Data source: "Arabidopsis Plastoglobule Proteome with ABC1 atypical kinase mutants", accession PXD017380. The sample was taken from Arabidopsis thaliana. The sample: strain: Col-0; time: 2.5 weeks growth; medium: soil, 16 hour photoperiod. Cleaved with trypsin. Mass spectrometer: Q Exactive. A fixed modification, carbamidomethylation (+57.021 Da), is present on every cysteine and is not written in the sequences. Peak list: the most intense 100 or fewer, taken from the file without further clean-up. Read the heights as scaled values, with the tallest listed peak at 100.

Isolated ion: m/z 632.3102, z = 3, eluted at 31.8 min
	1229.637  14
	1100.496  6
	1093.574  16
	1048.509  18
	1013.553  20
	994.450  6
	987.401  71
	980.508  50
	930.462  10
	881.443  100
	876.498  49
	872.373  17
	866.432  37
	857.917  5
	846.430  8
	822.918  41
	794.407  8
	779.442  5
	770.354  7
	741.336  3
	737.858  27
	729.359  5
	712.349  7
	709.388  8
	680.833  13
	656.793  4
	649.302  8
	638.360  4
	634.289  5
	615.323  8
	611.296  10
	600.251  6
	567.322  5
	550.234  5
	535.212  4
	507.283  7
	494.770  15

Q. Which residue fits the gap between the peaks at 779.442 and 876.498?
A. The residue mass of proline (P) is 97.053, which matches the gap of 97.056.

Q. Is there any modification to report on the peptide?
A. No, none to report.

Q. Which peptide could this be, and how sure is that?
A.
#1 YSGLNMTDHPQYITVR: 99%

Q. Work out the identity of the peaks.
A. y8(2+) (507.283), b10-NH3(2+) (550.234), y10(2+) (615.323), y11(2+) (680.833), y12-NH3(2+) (729.359), y12(2+) (737.858), y6 (779.442), y13(2+) (794.407), y14(2+) (822.918), y15-NH3(2+) (857.917), y15(2+) (866.432), y7 (876.498), y8 (1013.553), y10 (1229.637)

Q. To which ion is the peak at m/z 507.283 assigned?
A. Peak at m/z 507.283, assigned y8(2+): the last 8 residues (HPQYITVR), charge 2+.

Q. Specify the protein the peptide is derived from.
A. 7-hydroxymethyl chlorophyll a reductase, chloroplastic (HCAR, Q8GS60), residues 322 to 337 (not unique: other genes encoding it, 3).